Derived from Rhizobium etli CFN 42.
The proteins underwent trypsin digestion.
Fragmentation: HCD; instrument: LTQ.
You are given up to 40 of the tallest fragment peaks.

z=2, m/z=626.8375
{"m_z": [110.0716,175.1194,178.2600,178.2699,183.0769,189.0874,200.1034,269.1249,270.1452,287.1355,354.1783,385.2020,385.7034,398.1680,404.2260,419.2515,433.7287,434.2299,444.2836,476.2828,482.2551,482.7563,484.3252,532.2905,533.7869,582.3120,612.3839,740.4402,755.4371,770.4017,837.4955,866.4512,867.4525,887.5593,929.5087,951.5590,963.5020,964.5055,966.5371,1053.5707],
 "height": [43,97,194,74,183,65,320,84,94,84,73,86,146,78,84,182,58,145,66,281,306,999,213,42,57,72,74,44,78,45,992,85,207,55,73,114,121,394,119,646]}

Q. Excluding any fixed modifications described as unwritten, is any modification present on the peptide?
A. Modifications to report: none.

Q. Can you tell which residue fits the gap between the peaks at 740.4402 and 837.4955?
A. Spacing 97.0553 -> proline (P), residue mass 97.0528.

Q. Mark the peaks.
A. 175.12 = y1; 484.33 = y4; 612.38 = y5; 740.44 = y6; 837.50 = y7; 419.25 = y7++; 966.54 = y8; 1053.57 = y9; 200.10 = b2; 287.14 = b3; 582.31 = y10-H2O++; 183.08 = b2-NH3; 269.12 = b3-H2O; 398.17 = b4-H2O; 354.18 = internal PQQ

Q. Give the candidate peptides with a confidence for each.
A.
* AQSEPQQPVLR (99%)

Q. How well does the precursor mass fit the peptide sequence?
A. Against the calculated m/z of 626.8359, the error is +2.6 ppm.

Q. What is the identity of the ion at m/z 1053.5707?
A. You are looking at y9 at m/z 1053.5707, which corresponds to the last 9 residues (SEPQQPVLR), charge 1+.